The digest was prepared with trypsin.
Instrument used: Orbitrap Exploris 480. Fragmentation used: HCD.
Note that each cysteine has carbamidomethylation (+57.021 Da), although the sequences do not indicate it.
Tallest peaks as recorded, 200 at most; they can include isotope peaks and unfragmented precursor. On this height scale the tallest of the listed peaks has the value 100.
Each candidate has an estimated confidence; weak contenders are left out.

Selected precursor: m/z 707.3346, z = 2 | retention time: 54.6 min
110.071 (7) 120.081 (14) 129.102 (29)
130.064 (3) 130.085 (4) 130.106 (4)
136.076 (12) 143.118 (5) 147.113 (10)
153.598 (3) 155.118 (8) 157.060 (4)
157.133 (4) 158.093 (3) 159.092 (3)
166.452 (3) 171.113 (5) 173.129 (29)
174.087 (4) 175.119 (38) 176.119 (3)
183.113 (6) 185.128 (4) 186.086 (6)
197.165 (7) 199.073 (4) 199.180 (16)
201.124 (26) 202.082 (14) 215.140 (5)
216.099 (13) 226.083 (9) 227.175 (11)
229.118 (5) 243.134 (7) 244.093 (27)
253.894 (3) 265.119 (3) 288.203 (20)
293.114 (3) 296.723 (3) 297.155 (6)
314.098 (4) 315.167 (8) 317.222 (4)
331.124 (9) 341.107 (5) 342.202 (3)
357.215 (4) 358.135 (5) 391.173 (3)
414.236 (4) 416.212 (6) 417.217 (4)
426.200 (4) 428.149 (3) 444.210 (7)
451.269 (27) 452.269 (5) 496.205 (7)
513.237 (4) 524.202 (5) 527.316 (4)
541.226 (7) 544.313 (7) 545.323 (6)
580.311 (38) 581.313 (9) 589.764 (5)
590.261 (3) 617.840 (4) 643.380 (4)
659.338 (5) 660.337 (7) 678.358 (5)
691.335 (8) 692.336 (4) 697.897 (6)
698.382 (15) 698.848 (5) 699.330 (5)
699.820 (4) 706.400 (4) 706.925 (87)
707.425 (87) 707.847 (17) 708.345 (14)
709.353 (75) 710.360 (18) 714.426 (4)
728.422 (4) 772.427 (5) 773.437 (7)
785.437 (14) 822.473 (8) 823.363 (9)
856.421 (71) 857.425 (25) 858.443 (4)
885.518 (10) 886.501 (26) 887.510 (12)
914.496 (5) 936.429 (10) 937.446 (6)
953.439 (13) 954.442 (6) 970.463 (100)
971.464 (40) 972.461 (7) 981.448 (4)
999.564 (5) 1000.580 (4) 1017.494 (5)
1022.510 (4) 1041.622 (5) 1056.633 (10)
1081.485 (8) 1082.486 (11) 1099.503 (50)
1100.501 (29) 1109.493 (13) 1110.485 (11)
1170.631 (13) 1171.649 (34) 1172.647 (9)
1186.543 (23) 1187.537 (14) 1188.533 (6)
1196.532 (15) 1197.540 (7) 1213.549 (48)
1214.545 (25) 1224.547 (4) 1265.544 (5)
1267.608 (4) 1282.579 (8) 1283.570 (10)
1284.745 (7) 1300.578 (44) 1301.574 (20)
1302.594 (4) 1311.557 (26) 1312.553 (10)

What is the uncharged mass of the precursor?
1412.655 Da. Working: subtract the proton mass 1.00728 from the m/z, then multiply by 2.

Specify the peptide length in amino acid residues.
It contains 11 residues.

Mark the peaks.
y1	175.119
y2	288.203
y3	451.269
y4	580.311
y5	709.353
y6	856.421
y7	970.463
y8	1099.503
y9	1213.549
y10	1300.578
b2	201.124
b3	315.167
b4	444.210
y1-17	158.093
y5-18	691.335
y7-17	953.439
y8-17	1082.486
y9-17	1196.532
y10-18	1282.579
b2-18	183.113
b3-18	297.155
b4-18	426.200
b5-17	541.226
a2	173.129
a4	416.212
int. SN-28	174.087
int. SN	202.082
int. NE-28	216.099
int. NE-18	226.083
int. NE	244.093
int. EY-28	265.119
int. EY	293.114
int. SNE	331.124
int. NEN	358.135
imm F	120.081
imm Y	136.076
y3 iso1	452.269
y4 iso1	581.313
y5-18 iso1	692.336
y5 iso1	710.360
y6 iso1	857.425
y7-17 iso1	954.442
y7 iso1	971.464
y7 iso2	972.461
y8 iso1	1100.501
y9-17 iso1	1197.540
y9 iso1	1214.545
y10 iso1	1301.574

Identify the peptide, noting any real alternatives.
LSNENFEEYLR, confident

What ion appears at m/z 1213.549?
At m/z 1213.549: y9, corresponding to the last 9 residues (NENFEEYLR), charge 1+.

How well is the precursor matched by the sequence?
Calc. m/z 707.3359, error -1.8 ppm.